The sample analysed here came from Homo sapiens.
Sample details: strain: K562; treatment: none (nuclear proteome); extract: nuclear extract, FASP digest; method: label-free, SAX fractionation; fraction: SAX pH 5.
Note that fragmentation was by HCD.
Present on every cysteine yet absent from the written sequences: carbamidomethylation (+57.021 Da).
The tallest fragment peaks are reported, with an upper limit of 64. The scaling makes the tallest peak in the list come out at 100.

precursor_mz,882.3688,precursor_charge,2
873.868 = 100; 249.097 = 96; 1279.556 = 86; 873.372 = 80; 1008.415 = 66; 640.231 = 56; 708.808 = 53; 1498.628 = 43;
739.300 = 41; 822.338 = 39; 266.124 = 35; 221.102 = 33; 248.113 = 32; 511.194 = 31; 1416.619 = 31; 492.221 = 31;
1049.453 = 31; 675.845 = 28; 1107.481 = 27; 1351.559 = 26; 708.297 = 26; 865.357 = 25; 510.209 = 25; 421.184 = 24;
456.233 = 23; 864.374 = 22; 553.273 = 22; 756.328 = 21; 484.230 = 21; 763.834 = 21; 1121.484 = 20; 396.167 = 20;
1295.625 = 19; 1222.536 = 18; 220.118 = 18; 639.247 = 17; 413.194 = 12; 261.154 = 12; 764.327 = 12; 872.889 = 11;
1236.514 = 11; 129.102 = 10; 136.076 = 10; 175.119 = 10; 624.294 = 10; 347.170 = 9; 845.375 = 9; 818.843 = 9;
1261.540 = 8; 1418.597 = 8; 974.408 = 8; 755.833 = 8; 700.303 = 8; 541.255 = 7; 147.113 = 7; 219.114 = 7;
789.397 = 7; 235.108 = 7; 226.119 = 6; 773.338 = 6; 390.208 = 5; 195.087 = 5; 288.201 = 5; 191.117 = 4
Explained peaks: y1 +K at 147.113, y2 +N at 261.154, y3 +C at 421.184, y4 +A at 492.221, y6 +SE at 708.297, y7 +N at 822.338, y8 +W at 1008.415, y9 +V at 1107.481, y10 +E at 1236.514, y11 +D at 1351.559, y12 +F at 1498.628, b2 +QH at 266.124, b3 +F at 413.194, b6 +DEV at 756.328, y1-H2O at 129.102, b2-H2O at 248.113, b2-NH3 at 249.097, b3-NH3 at 396.167, b4-H2O at 510.209, b4-NH3 at 511.194, b5-H2O at 639.247, b5-NH3 at 640.231, b6-NH3 at 739.300, precursor-H2O^2 at 873.372, precursor-NH3^2 at 873.868
ID: QHFDEVWNSEACNK (0.90)
PTMs: only the fixed ones | Molecular formula: C75H106N22O26S | Calculated mass: 1762.7369 Da | Precursor error: -7.9 ppm | Matched intensity: 58% | Backbone bonds with an ion: 11 of 13 | From protein: ATP-dependent DNA helicase Q1 (RECQL, P46063) | Protein's organism: Homo sapiens | Observed mass: 1762.723 Da